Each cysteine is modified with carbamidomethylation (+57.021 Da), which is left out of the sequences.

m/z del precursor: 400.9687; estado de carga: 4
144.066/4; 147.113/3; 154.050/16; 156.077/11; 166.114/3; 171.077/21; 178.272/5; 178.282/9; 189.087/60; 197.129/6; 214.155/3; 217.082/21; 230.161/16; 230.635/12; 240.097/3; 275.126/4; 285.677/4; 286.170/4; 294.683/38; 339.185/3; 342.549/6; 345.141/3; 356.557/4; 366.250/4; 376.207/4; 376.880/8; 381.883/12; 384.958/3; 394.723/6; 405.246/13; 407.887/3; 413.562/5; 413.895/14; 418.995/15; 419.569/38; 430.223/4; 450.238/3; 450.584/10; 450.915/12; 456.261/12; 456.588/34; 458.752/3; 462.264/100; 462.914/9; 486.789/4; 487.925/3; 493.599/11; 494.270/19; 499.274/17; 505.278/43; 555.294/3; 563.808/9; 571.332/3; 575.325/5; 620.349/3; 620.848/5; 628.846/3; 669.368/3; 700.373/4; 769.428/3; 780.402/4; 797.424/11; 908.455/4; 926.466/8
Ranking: {"SEQIRAQAEERRK": "confident"}
Calculated monoisotopic mass: 1599.8441 Da
Mass error: +1.0 ppm
Cleavages seen: 10 of 12
Observed mass: 1599.846 Da
Fragment ions: 147.113 y1 | 189.087 a2 | 217.082 b2 | 230.161 y3++ | 285.677 y4-H2O++ | 286.170 y4-NH3++ | 294.683 y4++ | 345.141 b3 | 381.883 y9+++ | 394.723 y6++ | 450.238 y7-NH3++ | 458.752 y7++ | 462.264 y11+++ | 494.270 y8++ | 505.278 y12+++ | 563.808 y9-NH3++ | 571.332 y4-NH3 | 620.349 y10-NH3++ | 700.373 y5-NH3

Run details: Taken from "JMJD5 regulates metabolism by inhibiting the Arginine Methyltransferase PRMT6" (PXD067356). Organisms in this study: Homo sapiens and Mus musculus. Conditions of this sample: genotype: JMJD5 wild type. The peptides come from proteins digested with trypsin. Peptides were fragmented with HCD and the spectra were recorded on Orbitrap Fusion Lumos.